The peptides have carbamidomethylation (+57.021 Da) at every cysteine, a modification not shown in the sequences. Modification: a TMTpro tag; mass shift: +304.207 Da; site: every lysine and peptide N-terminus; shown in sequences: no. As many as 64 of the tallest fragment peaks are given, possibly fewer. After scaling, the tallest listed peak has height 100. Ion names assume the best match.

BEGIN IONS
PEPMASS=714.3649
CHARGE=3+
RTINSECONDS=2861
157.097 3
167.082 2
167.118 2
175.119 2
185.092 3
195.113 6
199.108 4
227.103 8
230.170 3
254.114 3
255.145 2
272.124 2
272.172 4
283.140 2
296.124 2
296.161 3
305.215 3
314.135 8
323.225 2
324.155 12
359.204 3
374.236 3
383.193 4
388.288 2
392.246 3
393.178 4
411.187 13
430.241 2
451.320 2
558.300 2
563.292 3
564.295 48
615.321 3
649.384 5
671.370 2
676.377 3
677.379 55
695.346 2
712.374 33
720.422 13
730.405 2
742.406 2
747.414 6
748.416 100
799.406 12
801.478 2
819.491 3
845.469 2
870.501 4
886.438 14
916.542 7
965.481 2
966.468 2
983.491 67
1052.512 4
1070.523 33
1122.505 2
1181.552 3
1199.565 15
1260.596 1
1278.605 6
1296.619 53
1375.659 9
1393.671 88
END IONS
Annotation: 175.119 -> y1+ +R | 272.172 -> y2+ +P | 359.204 -> y3+ +S | 430.241 -> y4+ +A | 558.300 -> y5+ +Q | 615.321 -> y6+ +G | 712.374 -> y7+ +P | 799.406 -> y8+ +S | 886.438 -> y9+ +S | 983.491 -> y10+ +P | 1070.523 -> y11+ +S | 1199.565 -> y12+ +E | 1296.619 -> y13+ +P | 1393.671 -> y14+ +P | 392.246 -> b1+ +S | 564.295 -> b3+ +GD | 677.379 -> b4+ +L | 748.416 -> b5+ +A | 845.469 -> b6+ +P | 255.145 -> y2-NH3+ | 695.346 -> y7-NH3+ | 965.481 -> y10-H2O+ | 966.468 -> y10-NH3+ | 1052.512 -> y11-H2O+ | 1181.552 -> y12-H2O+ | 1278.605 -> y13-H2O+ | 1375.659 -> y14-H2O+ | 730.405 -> b5-H2O+ | 649.384 -> a4+ | 720.422 -> a5+ | 157.097 -> int. SP-CO | 167.082 -> int. SP-H2O | 167.118 -> int. PP-CO | 185.092 -> int. SP | 195.113 -> int. PP | 199.108 -> int. PE-CO | 227.103 -> int. PE | 254.114 -> int. SPS-H2O | 272.124 -> int. SPS | 283.140 -> int. PGQ | 296.124 -> int. PES-H2O | 314.135 -> int. PES | 324.155 -> int. PPE | 411.187 -> int. PPES | 305.215 -> intact tag
Matches: {"SGDLAPPESPSSPGQASPR": "99%"}
Modifications: only the fixed ones
Molecular formula: C84[13C]7H146N24[15N]2O33
Precursor mass error: +0.4 ppm
Cleavages seen: 17 of 18
Order not fixed by the main ion series: G2-D3

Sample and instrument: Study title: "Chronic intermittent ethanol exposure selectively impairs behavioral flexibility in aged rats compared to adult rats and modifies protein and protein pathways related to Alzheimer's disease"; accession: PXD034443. Sampled organism(s): Rattus norvegicus. Sample conditions: material: hippocampus; time: young adult (8 weeks old at start); tmt mix: ethanol gavage and water gavage rats; fraction: 12. The protein sample was treated with trypsin for digestion. The measurements were made on Q Exactive HF.